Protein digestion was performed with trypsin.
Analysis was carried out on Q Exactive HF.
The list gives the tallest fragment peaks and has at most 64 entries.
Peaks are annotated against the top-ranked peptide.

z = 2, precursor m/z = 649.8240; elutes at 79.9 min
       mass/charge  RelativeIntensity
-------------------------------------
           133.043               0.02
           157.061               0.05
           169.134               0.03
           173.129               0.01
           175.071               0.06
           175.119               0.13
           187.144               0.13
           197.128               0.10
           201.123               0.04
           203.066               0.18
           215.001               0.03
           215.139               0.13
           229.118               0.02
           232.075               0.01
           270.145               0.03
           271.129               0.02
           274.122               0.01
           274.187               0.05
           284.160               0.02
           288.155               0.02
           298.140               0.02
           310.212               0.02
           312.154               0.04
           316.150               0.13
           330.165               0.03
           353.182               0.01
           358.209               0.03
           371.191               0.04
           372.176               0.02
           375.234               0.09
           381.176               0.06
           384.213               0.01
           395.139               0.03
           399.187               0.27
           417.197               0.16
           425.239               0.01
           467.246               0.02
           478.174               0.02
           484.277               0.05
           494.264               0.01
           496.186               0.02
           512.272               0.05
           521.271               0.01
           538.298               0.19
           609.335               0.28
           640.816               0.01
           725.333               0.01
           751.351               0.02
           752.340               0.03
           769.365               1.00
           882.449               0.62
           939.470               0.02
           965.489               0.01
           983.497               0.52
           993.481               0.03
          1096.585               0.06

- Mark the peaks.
    175.119 y1+
  274.187 y2+
  375.234 y3+
  538.298 y4+
  609.335 y5+
  769.365 y6+
  882.449 y7+
  983.497 y8+
  1096.585 y9+
  203.066 b2+
  316.150 b3+
  417.197 b4+
  358.209 y3-NH3+
  521.271 y4-NH3+
  751.351 y6-H2O+
  752.340 y6-NH3+
  965.489 y8-H2O+
  298.140 b3-H2O+
  399.187 b4-H2O+
  512.272 b5-H2O+
  175.071 a2+
  288.155 a3+
  640.816 precursor-H2O++
  173.129 internal-TV-CO
  187.144 internal-LT-CO
  197.128 internal-LT-H2O
  201.123 internal-TV
  215.139 internal-LT
  229.118 internal-N[+0.9840]L
  232.075 internal-C[+57.0215]A
  274.122 internal-LC[+57.0215]
  312.154 internal-N[+0.9840]LT-H2O
  330.165 internal-N[+0.9840]LT
  395.139 internal-C[+57.0215]AY
  496.186 internal-C[+57.0215]AYT
  133.043 imm(C(cam))

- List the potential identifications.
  {"SN[+0.9840]LTLC[+57.0215]AYTVR": 0.98}

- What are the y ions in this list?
  y1, y2, y3, y4, y5, y6, y7, y8 and y9.

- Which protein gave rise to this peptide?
  Mucin-4 (MUC4, A0A2B4RR96), residues 2328 to 2338.

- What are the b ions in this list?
  b2, b3 and b4.

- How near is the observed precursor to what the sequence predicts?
  Against the calculated m/z of 649.8241, the error is -0.1 ppm.